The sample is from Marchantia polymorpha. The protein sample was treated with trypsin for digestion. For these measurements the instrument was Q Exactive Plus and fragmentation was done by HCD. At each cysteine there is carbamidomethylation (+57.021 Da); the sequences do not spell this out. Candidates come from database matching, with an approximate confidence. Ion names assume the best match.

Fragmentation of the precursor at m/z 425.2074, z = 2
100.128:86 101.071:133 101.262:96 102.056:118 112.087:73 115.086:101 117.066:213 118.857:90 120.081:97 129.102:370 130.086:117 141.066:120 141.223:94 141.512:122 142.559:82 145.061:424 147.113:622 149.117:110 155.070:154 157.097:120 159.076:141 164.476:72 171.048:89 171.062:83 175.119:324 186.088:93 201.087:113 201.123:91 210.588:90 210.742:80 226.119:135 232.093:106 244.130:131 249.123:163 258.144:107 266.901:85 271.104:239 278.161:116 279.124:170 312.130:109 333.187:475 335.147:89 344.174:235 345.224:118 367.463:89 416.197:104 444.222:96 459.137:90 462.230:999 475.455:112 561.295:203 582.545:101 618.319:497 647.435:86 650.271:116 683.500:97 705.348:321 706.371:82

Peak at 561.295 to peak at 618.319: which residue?
That is a gap of 57.024, so it matches glycine (G) (residue mass 57.021).

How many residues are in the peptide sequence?
9 residues.

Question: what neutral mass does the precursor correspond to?
Mass (neutral) 848.400 Da, computed as (m/z − 1.00728) × 2.

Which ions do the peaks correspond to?
175.119 y1+ +R, 333.187 y3+ +GT, 462.230 y4+ +E, 561.295 y5+ +V, 618.319 y6+ +G, 705.348 y7+ +S, 145.061 b2+ +SG, 232.093 b3+ +S, 444.222 y4-H2O+, 344.174 y7-H2O++, 271.104 b4-H2O+, 117.066 a2+, 416.197 prec-H2O++, 129.102 int. GV-CO, 141.066 int. GT-H2O, 157.097 int. GV, 159.076 int. GT, 226.119 int. SGV-H2O, 244.130 int. SGV, 102.056 immonium E, 112.087 immonium R-NH3

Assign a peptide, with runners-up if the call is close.
SGSGVEGTR
Assignment confidence: almost certain, 99%